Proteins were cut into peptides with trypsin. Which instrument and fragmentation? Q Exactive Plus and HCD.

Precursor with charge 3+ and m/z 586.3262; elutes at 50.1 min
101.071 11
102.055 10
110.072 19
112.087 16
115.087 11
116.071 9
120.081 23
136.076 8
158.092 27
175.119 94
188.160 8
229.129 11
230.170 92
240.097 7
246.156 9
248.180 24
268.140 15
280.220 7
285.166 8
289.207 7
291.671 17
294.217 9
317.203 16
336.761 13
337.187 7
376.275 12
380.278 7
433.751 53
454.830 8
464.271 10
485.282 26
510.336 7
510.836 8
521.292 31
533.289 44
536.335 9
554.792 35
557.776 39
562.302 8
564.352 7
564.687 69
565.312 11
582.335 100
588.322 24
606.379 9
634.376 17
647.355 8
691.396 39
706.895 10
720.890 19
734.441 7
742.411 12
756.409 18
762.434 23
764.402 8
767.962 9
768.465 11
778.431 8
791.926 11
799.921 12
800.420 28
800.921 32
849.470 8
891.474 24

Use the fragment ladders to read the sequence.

In neutral form, the 3+ precursor at m/z 586.3262 has a mass of 1755.957 Da.

The y series goes from the C-terminus, and its starting value is water plus a proton (19.018):
y1 175.119: +156.101 = R
y2 246.156: +71.037 = A
y(n) 485.282: +239.126 = an unassigned stretch
y(n) 582.335: +97.053 = P
Final y -> MH+: 1174.63 = an unassigned stretch

In the b series, reading runs from the N-terminus and begins at a proton (1.007):
b1 317.203: +316.196 = S with the terminal +229.16
b2 464.271: +147.068 = F
b3 521.292: +57.021 = G
b4 634.376: +113.084 = L/I
b5 691.396: +57.020 = G
b6 762.434: +71.038 = A
b7 891.474: +129.040 = E

Across the two ladders, b 891.474 to the complement of y 582.335: 284.16 = perhaps Q + R (order unknown)

Combined: (+229.16)-SFGLGAE[gap 284.16]P[gap 239.126]AR. These steps give only the mass of each gap. Leu and Ile weigh the same, so both are written L.

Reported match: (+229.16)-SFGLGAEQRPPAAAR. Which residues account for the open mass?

QR accounts for the 284.16 gap (calc. 284.160).
PAA accounts for the 239.126 gap (calc. 239.127).
Whole peptide: calculated 1755.958 Da, measured 1755.957.

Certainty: 99%
Assignments: 175.119 is y1, 246.156 is y2, 485.282 is y5, 582.335 is y6, 291.671 is y6++, 433.751 is y8++, 562.302 is y11++, 647.355 is y13++, 317.203 is b1, 464.271 is b2, 521.292 is b3, 634.376 is b4, 691.396 is b5, 762.434 is b6, 891.474 is b7, 588.322 is b9++, 720.890 is b12++, 756.409 is b13++, 791.926 is b14++, 158.092 is y1-NH3, 229.129 is y2-NH3, 565.312 is y6-NH3, 849.470 is y8-NH3, 289.207 is a1, 606.379 is a4, 734.441 is a6, 285.166 is internal QR, 337.187 is internal PPAA, 101.071 is Q immonium, 102.055 is E immonium, 112.087 is R-NH3 immonium, 120.081 is F immonium, 230.170 is tag ion